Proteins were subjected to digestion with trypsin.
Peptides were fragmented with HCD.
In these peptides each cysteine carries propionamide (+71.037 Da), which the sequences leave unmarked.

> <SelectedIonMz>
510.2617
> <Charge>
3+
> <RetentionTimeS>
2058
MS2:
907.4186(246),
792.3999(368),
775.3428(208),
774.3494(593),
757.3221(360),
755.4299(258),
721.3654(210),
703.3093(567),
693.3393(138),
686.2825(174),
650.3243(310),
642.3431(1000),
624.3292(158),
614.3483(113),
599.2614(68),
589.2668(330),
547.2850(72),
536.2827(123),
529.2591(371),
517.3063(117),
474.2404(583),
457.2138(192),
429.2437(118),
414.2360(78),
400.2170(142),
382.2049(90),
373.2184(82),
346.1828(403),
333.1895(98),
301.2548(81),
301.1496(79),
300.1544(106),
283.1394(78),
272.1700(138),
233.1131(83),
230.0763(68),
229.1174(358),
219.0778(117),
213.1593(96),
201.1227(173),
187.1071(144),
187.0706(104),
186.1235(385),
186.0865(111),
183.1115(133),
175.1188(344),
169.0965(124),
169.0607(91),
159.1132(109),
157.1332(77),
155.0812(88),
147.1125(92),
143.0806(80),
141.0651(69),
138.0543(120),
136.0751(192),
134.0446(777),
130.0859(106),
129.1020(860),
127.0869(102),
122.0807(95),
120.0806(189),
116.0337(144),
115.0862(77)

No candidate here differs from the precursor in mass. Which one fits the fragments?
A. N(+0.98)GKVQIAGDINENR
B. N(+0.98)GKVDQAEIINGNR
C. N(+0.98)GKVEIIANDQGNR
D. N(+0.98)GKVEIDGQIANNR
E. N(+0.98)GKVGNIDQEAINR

(C)

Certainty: 0.98
Interpreted peaks: 175.1188 [y1]; 186.0865 [int(AN)]; 186.1235 [int(GK)]; 201.1227 [int(VE-CO)]; 229.1174 [int(VE)]; 230.0763 [int(ND)]; 283.1394 [b3-H2O]; 301.1496 [b3]; 346.1828 [y3]; 382.2049 [b4-H2O]; 400.2170 [b4]; 414.2360 [int(GKVE)]; 457.2138 [y4-NH3]; 474.2404 [y4]; 529.2591 [b5]; 589.2668 [y5]; 614.3483 [a6]; 624.3292 [b6-H2O]; 642.3431 [b6]; 686.2825 [y6-NH3]; 703.3093 [y6]; 755.4299 [b7]; 757.3221 [y7-NH3]; 774.3494 [y7]